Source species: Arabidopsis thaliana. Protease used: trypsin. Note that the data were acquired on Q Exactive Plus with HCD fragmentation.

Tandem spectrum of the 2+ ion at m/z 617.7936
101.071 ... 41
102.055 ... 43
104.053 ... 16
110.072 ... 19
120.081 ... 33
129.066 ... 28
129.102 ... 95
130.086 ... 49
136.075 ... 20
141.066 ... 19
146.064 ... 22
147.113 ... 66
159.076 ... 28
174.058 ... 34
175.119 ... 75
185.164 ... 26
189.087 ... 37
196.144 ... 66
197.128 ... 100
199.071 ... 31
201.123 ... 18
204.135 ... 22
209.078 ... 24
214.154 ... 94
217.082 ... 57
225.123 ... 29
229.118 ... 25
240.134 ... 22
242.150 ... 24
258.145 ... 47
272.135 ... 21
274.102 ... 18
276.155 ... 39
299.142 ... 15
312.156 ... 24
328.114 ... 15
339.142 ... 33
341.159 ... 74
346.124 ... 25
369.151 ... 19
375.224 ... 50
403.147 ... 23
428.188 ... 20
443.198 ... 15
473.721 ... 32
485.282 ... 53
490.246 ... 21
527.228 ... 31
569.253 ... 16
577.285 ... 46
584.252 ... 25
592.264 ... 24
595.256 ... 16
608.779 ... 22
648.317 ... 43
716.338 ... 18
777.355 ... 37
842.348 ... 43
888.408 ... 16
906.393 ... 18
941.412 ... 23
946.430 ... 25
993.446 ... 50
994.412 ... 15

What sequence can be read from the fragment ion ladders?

Precursor record: m/z 617.7936 | charge 2+ | neutral mass 1233.573 Da.

The y-ion series, read from the C-terminus, with a start of 19.018 (water plus a proton):
y1 147.113: +128.095 = K
y2 276.155: +129.042 = E
y3 375.224: +99.069 = V
y4 490.246: +115.022 = D
y5 577.285: +87.039 = S
y6 648.317: +71.032 = A
y7 777.355: +129.038 = E
y8 906.393: +129.038 = E
MH+ - last y ion: 328.19 = a gap, left open

Together the steps give [gap 328.19]EEASDVEK, with each open stretch written as its mass.

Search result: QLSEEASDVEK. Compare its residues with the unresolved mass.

328.19 = QLS (calculated 328.175)
Whole peptide: calculated 1233.572 Da, measured 1233.573.

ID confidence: 99%
Assignments: {"y1": 147.113, "y2": 276.155, "y3": 375.224, "y4": 490.246, "y5": 577.285, "y6": 648.317, "y7": 777.355, "y8": 906.393, "y9": 993.446, "b2": 242.150, "y1-H2O": 129.102, "y1-NH3": 130.086, "y2-H2O": 258.145, "y8-H2O": 888.408, "b2-NH3": 225.123, "b3-NH3": 312.156, "b5-H2O": 569.253, "b8-H2O": 842.348, "b9-H2O": 941.412, "a1": 101.071, "a2": 214.154, "parent-H2O++": 608.779, "internal ASD": 274.102, "internal SEE-H2O": 328.114, "internal SEE": 346.124, "internal EASD": 403.147, "imm E": 102.055}